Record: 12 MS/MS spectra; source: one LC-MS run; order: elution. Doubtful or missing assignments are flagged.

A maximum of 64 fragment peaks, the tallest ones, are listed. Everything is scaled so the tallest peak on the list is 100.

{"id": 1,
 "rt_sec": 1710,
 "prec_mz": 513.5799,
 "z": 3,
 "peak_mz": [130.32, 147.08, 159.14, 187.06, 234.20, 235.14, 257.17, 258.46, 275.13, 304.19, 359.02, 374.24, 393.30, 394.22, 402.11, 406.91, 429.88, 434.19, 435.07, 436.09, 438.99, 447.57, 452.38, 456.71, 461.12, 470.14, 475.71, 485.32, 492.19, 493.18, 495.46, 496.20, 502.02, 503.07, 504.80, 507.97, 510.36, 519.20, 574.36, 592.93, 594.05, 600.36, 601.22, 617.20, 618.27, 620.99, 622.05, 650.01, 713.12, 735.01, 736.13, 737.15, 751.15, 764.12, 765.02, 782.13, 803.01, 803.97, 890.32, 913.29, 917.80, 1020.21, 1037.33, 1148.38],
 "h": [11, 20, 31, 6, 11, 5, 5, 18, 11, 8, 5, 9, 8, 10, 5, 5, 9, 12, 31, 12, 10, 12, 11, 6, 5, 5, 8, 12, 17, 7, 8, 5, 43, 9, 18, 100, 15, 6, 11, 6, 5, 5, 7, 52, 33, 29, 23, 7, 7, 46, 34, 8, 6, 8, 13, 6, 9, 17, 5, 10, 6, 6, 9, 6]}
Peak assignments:
147.08: y1+
275.13: y2+
374.24: y3+
502.02: y4+
617.20: y5+
402.11: y6++
304.19: b2+
435.07: b3+
492.19: b4+
620.99: b5+
735.01: b6+
461.12: b7++
257.17: y2-H2O+
359.02: b6-H2O++
159.14: immonium W
436.09: b3+ M+1
493.18: b4+ M+1
503.07: y4+ M+1
Match: RFMGENWDQVQK selected as M+1 - firm

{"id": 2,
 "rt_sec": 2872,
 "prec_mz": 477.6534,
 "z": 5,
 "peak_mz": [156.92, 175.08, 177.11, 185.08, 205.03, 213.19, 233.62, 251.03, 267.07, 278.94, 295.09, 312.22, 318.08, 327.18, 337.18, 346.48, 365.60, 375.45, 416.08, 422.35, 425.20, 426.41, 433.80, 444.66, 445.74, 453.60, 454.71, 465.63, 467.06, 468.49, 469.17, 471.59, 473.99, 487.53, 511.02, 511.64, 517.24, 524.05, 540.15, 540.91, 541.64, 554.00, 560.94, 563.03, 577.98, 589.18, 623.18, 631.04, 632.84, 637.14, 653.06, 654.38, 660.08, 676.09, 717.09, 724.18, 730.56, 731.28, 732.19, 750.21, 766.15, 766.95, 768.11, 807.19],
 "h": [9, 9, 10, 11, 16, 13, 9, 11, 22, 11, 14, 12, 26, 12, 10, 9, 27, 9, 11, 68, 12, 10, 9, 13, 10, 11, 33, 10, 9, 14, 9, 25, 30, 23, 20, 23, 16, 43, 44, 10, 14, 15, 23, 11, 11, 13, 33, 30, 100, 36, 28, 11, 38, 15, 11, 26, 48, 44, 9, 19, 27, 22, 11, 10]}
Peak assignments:
175.08: y1+
425.20: y3+
540.15: y4+
653.06: y5+
724.18: y6+
233.62: b4++
632.84: b12++
422.35: b12+++
454.71: b13+++
730.56: b14++
766.15: b15++
Match: HRGDVYATHGLGPVAQALDIHR selected as M+1 - firm

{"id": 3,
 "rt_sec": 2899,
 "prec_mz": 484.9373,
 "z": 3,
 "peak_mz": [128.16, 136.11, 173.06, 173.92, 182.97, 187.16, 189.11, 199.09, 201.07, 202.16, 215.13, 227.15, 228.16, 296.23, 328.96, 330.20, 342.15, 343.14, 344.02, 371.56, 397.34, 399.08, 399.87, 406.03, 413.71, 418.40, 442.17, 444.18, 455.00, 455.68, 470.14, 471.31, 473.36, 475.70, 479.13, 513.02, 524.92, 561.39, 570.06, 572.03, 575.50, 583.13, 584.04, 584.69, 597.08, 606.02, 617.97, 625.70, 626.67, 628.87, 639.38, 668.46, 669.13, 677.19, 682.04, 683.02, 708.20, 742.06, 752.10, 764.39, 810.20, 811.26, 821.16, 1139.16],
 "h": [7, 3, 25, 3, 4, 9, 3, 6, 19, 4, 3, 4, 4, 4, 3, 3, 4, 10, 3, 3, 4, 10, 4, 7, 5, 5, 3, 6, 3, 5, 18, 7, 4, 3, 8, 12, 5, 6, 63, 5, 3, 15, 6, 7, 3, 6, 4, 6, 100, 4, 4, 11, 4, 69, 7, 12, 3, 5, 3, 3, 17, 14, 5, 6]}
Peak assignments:
399.08: y3+
470.14: y4+
583.13: y5+
810.20: y7+
513.02: y9++
570.06: y10++
626.67: y11++
677.19: y12++
201.07: b2+
639.38: b12++
182.97: b2-H2O+
173.06: a2+
471.31: y4+ M+1
584.04: y5+ M+1
Match: VTLNDVQVLAHSR selected as M+1 - firm

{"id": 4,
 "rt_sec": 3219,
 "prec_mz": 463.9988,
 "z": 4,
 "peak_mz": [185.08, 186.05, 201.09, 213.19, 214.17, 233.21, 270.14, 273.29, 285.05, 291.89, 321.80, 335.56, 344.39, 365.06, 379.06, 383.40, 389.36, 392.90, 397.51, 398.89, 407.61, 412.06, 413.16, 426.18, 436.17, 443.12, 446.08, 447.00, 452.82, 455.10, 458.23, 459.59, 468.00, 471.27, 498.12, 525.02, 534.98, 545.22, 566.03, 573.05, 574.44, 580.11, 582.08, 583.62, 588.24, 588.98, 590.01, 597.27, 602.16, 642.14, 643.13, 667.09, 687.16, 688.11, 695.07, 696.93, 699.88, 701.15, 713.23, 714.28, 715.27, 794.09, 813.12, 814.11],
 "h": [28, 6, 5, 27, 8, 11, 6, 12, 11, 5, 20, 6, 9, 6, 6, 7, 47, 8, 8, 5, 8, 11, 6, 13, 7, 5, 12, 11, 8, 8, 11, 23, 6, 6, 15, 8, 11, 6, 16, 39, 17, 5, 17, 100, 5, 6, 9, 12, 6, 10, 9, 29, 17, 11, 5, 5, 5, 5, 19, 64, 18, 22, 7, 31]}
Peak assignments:
412.06: y4+
525.02: y5+
582.08: y6+
534.98: y10++
583.62: y11++
389.36: y11+++
714.28: y13++
270.14: b2+
185.08: b3++
426.18: b4+
573.05: b5+
687.16: b6+
Match: IRVGFNPDEEIGLGAHK selected as M+1 - firm

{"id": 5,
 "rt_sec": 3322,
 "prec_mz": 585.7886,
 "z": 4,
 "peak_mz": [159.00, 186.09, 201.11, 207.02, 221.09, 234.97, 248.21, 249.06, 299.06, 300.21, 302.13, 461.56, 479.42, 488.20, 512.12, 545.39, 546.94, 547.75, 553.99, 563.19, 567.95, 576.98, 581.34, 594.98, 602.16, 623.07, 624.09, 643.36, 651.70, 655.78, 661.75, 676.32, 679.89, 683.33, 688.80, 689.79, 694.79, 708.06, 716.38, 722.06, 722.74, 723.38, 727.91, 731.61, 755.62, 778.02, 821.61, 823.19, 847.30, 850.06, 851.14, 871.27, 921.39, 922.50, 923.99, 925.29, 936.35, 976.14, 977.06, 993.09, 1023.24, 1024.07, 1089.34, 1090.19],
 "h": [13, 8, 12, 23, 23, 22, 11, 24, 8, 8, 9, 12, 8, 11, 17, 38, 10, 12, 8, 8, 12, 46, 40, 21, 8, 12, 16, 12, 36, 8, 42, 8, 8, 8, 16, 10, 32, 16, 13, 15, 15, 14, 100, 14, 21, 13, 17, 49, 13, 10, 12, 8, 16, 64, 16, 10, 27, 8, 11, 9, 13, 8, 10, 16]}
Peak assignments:
248.21: y2+
847.30: y6+
545.39: y8++
594.98: y9++
651.70: y10++
716.38: y11++
923.99: y15++
576.98: b11++
567.95: b11-H2O++
581.34: p-H2O++++
Match: GTVVHGQN(deam)DENVLEYHLWTK - tentative; or GTVVHGQ(deam)NDENVLEYHLWTK - speculative; or GTVVHGQNDENVLEYHLWTK selected as M+1 - speculative

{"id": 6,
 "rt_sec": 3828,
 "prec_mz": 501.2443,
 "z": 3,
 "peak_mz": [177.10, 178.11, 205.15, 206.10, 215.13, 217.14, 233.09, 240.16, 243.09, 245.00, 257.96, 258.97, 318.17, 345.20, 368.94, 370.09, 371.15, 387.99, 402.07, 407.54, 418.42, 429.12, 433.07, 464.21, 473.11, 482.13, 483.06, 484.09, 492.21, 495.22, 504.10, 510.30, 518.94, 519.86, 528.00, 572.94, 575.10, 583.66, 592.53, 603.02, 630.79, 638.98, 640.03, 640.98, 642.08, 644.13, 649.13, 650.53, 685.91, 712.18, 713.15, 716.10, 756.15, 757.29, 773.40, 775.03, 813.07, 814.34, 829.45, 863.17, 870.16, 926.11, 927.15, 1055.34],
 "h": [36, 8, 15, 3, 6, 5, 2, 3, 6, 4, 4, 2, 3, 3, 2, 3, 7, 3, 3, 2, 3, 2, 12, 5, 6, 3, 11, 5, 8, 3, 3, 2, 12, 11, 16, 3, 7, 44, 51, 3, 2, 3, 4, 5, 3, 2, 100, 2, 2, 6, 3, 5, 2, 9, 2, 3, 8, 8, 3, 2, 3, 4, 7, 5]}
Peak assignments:
504.10: y3+
640.98: y4+
712.18: y5+
813.07: y6+
528.00: y8++
592.53: y9++
649.13: y10++
433.07: y10+++
205.15: b2+
318.17: b3+
575.10: b5+
257.96: y2-H2O+
429.12: b4-H2O+
177.10: a2+
518.94: y8-H2O++ or y8-NH3++
583.66: y9-NH3++ or y9-H2O++
713.15: y5+ M+1
Match: GFIEQLTAHC(nem)EK selected as M+1 - firm

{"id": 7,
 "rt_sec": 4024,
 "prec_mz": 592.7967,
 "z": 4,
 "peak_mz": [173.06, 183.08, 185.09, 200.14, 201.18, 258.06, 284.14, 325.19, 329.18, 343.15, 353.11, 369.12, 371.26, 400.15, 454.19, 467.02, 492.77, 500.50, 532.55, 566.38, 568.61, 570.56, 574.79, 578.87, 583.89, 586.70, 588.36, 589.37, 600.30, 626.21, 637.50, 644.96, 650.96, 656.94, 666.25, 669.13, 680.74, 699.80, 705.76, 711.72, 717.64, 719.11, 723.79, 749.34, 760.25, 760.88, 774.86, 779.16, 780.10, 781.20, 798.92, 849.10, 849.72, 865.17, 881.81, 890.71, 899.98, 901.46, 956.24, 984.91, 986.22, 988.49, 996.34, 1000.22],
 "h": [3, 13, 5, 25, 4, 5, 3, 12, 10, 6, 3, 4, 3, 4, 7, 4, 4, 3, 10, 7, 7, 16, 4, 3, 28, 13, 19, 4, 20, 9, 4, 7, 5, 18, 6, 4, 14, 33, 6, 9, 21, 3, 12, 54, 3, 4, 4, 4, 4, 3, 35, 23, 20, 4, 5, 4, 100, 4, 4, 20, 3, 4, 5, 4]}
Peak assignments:
532.55: y4+
626.21: y10++
699.80: y11++
749.34: y12++
798.92: y13++
849.72: y14++
899.98: y15++
984.91: y17++
200.14: b2+
329.18: b3+
570.56: b6+
183.08: b2-NH3+
Match: AQEAGITTVVFDRN(deam)GYLYHGR - good

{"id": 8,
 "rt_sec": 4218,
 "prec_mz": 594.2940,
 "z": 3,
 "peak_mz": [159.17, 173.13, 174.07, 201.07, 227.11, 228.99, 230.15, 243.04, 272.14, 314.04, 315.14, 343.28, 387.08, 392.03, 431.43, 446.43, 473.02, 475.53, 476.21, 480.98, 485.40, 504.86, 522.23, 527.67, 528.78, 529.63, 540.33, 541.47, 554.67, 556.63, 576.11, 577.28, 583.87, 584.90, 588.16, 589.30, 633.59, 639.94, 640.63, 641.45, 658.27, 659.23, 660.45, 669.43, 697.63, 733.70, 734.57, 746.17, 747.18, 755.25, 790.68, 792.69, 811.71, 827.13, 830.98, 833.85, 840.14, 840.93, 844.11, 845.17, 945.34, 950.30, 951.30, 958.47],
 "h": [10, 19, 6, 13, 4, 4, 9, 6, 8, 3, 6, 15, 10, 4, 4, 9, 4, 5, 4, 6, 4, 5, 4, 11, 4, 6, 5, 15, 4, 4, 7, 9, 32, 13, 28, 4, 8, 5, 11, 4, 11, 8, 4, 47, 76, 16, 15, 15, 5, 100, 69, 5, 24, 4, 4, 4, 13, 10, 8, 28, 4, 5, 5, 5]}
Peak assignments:
540.33: y9++
583.87: y10++
640.63: y11++
697.63: y13++
755.25: y14++
811.71: y15++
541.47: y15+++
840.14: y16++
159.17: b2+
272.14: b3+
387.08: b4+
446.43: y4+ or y12+++
746.17: y6+ or y14-H2O++
588.16: p-H2O+++
Match: TGLDGGLSEGFYHSLAR selected as M+1 - firm

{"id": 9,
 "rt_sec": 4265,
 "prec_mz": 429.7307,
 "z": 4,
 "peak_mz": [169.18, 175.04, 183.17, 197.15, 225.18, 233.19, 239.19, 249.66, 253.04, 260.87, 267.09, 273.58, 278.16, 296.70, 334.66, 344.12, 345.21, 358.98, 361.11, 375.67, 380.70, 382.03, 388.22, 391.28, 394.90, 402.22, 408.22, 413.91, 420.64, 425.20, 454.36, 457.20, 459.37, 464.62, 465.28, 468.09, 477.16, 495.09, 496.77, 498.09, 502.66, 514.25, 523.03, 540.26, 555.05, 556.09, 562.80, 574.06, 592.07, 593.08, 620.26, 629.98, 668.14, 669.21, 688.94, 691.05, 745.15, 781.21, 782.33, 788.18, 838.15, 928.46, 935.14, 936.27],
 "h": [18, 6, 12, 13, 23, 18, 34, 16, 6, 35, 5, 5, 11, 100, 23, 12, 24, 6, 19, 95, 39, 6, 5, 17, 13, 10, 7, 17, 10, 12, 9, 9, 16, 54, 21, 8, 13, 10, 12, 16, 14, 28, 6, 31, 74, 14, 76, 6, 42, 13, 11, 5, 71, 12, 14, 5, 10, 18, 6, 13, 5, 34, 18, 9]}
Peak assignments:
175.04: y1+
361.11: y2+
498.09: y3+
249.66: y3++
555.05: y4+
278.16: y4++
668.14: y5+
334.66: y5++
781.21: y6+
391.28: y6++
928.46: y7+
464.62: y7++
514.25: y8++
562.80: y9++
375.67: y9+++
620.26: y10++
688.94: y11++
502.66: y12+++
540.26: y13+++
477.16: b4+
239.19: b4++
592.07: b5+
296.70: b5++
345.21: b6++
788.18: b7+
468.09: b8++
574.06: b5-H2O+
425.20: p-H2O++++
556.09: y4+ M+1
593.08: b5+ M+1
669.21: y5+ M+1
782.33: y6+ M+1
Match: PLEHDPVFILGHWR - firm

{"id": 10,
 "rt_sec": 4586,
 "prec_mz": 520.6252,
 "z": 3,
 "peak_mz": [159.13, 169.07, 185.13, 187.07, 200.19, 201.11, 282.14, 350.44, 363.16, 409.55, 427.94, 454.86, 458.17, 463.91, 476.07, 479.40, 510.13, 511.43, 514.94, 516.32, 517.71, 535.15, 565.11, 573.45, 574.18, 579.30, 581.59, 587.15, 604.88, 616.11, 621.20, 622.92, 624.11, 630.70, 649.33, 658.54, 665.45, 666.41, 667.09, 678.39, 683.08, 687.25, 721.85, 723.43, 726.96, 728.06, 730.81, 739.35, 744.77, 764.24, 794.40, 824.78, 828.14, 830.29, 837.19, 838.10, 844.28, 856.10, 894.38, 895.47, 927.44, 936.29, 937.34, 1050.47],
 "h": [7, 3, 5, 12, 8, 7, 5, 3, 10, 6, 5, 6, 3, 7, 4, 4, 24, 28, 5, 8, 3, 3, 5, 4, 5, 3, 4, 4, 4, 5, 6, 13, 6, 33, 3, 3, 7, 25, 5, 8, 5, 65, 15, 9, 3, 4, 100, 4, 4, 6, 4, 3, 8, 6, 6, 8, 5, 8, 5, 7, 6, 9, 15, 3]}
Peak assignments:
363.16: y3+
510.13: y4+
894.38: y8+
630.70: y11++
687.25: y12++
730.81: y13++
187.07: b2+
665.45: b6+
936.29: b9+
649.33: b12++
169.07: b2-H2O+
282.14: b3-H2O+
159.13: a2+
721.85: y13-NH3++ or y13-H2O++
Match: VSILDHTAVIFTSR selected as M+1 - firm

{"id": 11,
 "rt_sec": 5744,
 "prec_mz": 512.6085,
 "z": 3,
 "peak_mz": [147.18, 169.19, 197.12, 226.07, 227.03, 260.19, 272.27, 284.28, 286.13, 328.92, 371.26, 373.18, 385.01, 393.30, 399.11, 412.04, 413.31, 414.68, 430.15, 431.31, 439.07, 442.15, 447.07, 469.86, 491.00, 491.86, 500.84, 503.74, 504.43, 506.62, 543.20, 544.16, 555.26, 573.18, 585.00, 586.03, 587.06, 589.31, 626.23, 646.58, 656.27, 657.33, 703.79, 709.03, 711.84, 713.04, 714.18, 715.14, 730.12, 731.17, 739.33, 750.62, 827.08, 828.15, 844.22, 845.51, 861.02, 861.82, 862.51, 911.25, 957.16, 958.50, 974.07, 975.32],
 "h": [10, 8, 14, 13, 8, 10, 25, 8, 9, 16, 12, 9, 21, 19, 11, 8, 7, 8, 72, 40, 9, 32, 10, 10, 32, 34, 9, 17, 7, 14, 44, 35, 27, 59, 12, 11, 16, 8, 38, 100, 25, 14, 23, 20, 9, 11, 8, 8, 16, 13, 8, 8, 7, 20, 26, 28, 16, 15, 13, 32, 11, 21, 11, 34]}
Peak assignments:
147.18: y1+
260.19: y2+
373.18: y3+
430.15: y4+
543.20: y5+
272.27: y5++
656.27: y6+
328.92: y6++
844.22: y8+
491.00: y9++
573.18: y10++
646.58: y11++
412.04: y4-H2O+
730.12: b6-H2O+
Match: ENFYHGMLLGLLK selected as M+1 - firm

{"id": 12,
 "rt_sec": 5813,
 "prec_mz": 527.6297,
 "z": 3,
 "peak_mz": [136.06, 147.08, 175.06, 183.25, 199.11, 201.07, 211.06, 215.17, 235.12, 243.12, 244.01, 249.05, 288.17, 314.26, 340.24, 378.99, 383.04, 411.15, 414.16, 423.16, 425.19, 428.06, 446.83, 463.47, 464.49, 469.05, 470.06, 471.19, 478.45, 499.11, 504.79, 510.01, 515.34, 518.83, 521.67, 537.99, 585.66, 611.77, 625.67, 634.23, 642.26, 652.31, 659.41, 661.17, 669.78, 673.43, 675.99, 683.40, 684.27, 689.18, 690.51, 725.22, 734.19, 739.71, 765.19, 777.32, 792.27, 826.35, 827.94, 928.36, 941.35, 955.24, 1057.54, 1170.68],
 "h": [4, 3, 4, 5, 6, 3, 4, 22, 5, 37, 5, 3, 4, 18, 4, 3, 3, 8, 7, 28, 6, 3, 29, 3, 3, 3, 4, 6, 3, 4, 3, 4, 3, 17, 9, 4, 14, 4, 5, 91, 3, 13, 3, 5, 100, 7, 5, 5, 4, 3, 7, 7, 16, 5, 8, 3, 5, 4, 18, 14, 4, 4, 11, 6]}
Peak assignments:
175.06: y1+
288.17: y2+
425.19: y3+
652.31: y5+
928.36: y7+
1057.54: y8+
1170.68: y9+
585.66: y9++
423.16: y10+++
669.78: y11++
446.83: y11+++
734.19: y12++
243.12: b2+
314.26: b3+
411.15: b4+
215.17: a2+
634.23: y10++ or y5-H2O+
521.67: p-H2O+++
136.06: immonium Y
Match: LEAPLEYINLHIR - firm

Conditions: enzyme=trypsin. MS instrument: Orbitrap Fusion Lumos | fragmentation: HCD. Fragments were measured at unit resolution, so match them within 0.5 m/z.